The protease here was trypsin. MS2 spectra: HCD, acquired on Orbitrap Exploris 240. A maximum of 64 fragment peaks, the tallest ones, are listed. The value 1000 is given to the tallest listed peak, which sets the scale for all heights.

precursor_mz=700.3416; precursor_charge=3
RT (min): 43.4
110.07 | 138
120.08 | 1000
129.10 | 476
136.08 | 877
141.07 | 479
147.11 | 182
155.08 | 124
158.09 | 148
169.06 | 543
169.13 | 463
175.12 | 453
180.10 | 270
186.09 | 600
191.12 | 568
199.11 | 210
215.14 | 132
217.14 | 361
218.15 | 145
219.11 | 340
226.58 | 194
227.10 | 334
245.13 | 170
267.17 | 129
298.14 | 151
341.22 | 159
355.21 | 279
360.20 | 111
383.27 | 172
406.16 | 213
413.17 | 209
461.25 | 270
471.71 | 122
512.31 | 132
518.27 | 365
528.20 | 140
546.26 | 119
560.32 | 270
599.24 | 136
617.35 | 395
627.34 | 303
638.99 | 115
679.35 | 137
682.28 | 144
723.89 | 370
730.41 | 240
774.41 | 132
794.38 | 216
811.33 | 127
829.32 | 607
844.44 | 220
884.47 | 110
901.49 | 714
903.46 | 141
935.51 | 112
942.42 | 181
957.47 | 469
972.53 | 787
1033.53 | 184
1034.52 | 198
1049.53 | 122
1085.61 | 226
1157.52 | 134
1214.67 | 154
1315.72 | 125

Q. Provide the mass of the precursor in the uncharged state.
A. 2098.003 Da, which is the difference m/z − 1.00728 multiplied by 3.

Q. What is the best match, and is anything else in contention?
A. ANPEADDATEIAGNIVYHAK
Conf.: almost certain, 99%

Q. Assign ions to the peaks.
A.
110.07 imm H
129.10 y1-H2O
136.08 imm Y
147.11 y1
158.09 a2
169.06 b2-NH3
186.09 b2
218.15 y2
298.14 int PEA
355.21 y3
413.17 int PEAD
518.27 y4
617.35 y5
730.41 y6
884.47 y8-NH3
901.49 y8
957.47 y18^2
972.53 y9
1085.61 y10
1214.67 y11
1315.72 y12

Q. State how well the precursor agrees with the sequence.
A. A theoretical m/z of 700.3395 puts the error at +3.0 ppm.

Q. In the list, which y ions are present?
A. y1, y2, y3, y4, y5, y6, y8, y9, y10, y11, y12 and y18.